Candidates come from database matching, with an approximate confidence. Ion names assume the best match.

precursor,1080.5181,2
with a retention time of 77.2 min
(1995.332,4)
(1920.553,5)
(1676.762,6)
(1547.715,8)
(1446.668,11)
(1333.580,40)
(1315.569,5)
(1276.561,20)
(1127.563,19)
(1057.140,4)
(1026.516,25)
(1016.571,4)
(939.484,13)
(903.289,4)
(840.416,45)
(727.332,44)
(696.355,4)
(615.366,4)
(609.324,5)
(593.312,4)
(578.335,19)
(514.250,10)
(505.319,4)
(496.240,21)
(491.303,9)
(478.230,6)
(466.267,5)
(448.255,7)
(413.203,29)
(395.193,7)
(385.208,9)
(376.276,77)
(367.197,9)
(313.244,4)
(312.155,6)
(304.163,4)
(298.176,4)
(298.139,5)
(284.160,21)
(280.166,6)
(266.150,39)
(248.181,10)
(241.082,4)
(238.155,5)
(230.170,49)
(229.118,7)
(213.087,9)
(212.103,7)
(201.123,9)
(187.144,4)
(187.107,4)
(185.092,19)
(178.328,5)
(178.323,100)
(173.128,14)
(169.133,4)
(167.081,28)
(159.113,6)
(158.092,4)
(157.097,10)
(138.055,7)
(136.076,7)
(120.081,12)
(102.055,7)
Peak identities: 376.28 (y1) | 230.17 (cleaved tag) | 840.42 (y5) | 727.33 (y4) | 1333.58 (y10) | 266.15 (int PSV-H2O) | 413.20 (int PSVE) | 167.08 (int PS-H2O) | 1026.52 (y7) | 284.16 (int PSV) | 1276.56 (y9) | 578.34 (y3) | 185.09 (int PS) | 1127.56 (y8) | 173.13 (a2) | 939.48 (y6) | 1446.67 (y11) | 514.25 (int PSVET) | 157.10 (int PS-CO) | 491.30 (y2) | 201.12 (b2) | 385.21 (b4) | 367.20 (b4-H2O) | 1547.72 (y12) | 102.06 (imm(E)) | 229.12 (int VE) | 1676.76 (y13) | 280.17 (b3-H2O) | 159.11 (int SV-CO) | 1315.57 (y10-H2O) | 466.27 (b5-H2O) | 187.11 (int SV) | 298.18 (b3) | 696.36 (b7-H2O)
Best match: SLPSVETLGC[Methylthio]TSVIC[Methylthio]SDK[TMT6plex]
Confidence: 99%
Formula: C86[13C]4H155N20[15N]O31S4; Calculated monoisotopic mass: 2159.0185 Da; Precursor mass error: +1.4 ppm; Neutral mass: 2159.022 Da; Order not shown by the fragments: S1-L2

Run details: The sample was sourced from Mus musculus. Tissue proteins extracted, trypsin digested, TMT 10-plex labeled and pooled; acetyl-lysine immunoaffinity enrichment, then TiO2 phosphopeptide enrichment of flow-through; 2D nanoLC-MS/MS on Dionex UltiMate 3000 with Orbitrap Fusion Lumos, MS2 quantification. Experimental condition: strain: C57BL/6J; material: quadriceps muscle; extract: TiO2 phosphopeptide enrichment (acetyl-lysine flow-through); sex: male; mixed groups: young, aged, aged + Corylin, pooled reference. Protease used: trypsin. MS/MS acquired on Orbitrap Fusion Lumos.